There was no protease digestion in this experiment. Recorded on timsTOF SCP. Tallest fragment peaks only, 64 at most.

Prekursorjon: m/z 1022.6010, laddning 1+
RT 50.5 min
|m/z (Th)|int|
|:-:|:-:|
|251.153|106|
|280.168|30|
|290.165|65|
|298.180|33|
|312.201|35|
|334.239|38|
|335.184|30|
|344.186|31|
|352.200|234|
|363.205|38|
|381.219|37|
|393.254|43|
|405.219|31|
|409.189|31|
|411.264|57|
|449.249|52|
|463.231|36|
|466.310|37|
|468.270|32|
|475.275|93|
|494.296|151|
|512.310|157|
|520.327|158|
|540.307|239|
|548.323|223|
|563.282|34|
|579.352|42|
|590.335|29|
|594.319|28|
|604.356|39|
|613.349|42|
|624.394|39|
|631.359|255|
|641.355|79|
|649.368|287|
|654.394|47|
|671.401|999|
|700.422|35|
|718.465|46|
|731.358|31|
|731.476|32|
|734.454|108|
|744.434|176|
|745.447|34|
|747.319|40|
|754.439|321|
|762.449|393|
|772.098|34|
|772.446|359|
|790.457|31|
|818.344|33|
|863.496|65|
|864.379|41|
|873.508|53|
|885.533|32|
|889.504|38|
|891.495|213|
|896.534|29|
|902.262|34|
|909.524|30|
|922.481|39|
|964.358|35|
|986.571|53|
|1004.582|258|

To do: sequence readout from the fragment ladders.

The uncharged mass of the precursor at m/z 1022.6010 (1+) is 1021.594 Da.

y series, read from the C-terminus, starting from water plus a proton (19.018):
y 475.275: +456.257 = an unread stretch
y 671.401: +196.126 = a gap consistent with P + V
y 772.446: +101.045 = T
y 885.533: +113.087 = L/I
From: last y ion; to: whole peptide (MH+); difference: 137.07 = H

The b ions, taken from the N-terminus, build up from a proton (1.007):
b2 251.153: +250.146 = a gap consistent with H + L/I
b3 352.200: +101.047 = T
b4 449.249: +97.049 = P
b5 548.323: +99.074 = V
b6 649.368: +101.045 = T
b7 762.449: +113.081 = L/I
b8 891.495: +129.046 = E
Difference between MH+ less water and the last b ion: 113.10 = L/I

Peptide: HLTPVTLEL | calculated mass: 1021.581 Da. Caveat: nothing in these steps tells L from I.

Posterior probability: 0.99
Explained peaks: 475.275 = y4, 671.401 = y6, 772.446 = y7, 885.533 = y8, 251.153 = b2, 352.200 = b3, 449.249 = b4, 548.323 = b5, 649.368 = b6, 762.449 = b7, 891.495 = b8, 754.439 = y7-H2O, 631.359 = b6-H2O, 744.434 = b7-H2O, 520.327 = a5, 734.454 = a7, 863.496 = a8, 1004.582 = prec-H2O, 280.168 = int TPV-H2O, 298.180 = int TPV, 344.186 = int TLE, 411.264 = int LTPV, 540.307 = int PVTLE, 745.447 = b7-H2O+i